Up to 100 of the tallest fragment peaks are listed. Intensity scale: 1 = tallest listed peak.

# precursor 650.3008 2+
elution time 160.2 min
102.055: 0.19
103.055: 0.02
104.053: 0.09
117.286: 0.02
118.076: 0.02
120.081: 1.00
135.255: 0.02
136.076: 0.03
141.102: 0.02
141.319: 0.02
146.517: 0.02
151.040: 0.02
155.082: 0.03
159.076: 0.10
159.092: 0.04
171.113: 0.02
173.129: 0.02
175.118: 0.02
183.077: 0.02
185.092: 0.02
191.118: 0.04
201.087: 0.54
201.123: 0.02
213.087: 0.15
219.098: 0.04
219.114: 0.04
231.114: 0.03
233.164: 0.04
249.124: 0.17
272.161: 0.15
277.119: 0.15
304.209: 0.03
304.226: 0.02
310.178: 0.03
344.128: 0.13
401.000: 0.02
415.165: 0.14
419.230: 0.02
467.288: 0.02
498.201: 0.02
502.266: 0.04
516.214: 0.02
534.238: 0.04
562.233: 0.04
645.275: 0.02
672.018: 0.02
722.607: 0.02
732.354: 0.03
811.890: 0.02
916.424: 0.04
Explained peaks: [(219.098, "y2 +EA"), (159.076, "b2 +TG"), (272.161, "b3 +L"), (419.230, "b4 +F"), (732.354, "b7 +TPD"), (201.087, "y2-H2O"), (502.266, "b5-H2O"), (916.424, "b9-H2O"), (171.113, "internal GL"), (185.092, "internal PD-CO"), (191.118, "internal AF-CO"), (213.087, "internal PD"), (219.114, "internal AF"), (231.114, "internal FT-H2O"), (249.124, "internal FT"), (277.119, "internal FE"), (344.128, "internal PDM"), (415.165, "internal PDMA"), (562.233, "internal PDMAF"), (102.055, "imm. E"), (104.053, "imm. M"), (120.081, "imm. F")]
Peptide call: TGLFTPDMAFEA (75%)
Precursor neutral mass: 1298.587 Da

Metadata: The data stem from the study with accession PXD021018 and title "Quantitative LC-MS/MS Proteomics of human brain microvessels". Sample species: Homo sapiens. The digestion used trypsin. Instrument: Q Exactive HF, HCD.